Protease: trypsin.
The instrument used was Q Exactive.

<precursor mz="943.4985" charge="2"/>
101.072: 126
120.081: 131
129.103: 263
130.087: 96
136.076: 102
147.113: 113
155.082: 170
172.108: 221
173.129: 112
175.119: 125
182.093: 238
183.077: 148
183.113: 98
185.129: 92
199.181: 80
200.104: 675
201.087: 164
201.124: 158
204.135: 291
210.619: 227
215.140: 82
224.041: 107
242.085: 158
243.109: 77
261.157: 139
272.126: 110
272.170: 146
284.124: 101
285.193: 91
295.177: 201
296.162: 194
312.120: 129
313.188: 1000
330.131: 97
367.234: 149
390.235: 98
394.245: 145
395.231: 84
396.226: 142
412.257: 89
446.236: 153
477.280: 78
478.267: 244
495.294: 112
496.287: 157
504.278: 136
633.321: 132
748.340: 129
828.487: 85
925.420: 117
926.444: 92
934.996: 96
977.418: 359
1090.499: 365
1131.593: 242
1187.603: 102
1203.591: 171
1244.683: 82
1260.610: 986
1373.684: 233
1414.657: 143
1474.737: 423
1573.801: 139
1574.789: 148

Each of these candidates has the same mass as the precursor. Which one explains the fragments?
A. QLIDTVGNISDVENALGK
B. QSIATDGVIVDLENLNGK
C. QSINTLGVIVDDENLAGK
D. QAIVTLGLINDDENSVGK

Choose D, QAIVTLGLINDDENSVGK.

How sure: very strong
Fragment annotation: a1 101.072; y1-H2O 129.103; y1-NH3 130.087; y1 147.113; a2 172.108; VT-CO internal 173.129; b2-H2O 182.093; b2-NH3 183.077; VT-H2O internal 183.113; AI internal 185.129; b2 200.104; VT internal 201.124; y2 204.135; TL internal 215.140; a3 285.193; b3-H2O 295.177; b3-NH3 296.162; b3 313.188; y4 390.235; b4-H2O 394.245; b4-NH3 395.231; b4 412.257; b5-H2O 495.294; y5 504.278; y6 633.321; y7 748.340; precursor-NH3++ 934.996; y9 977.418; y10 1090.499; y11 1203.591; y12 1260.610; y13 1373.684; y14 1474.737; y15 1573.801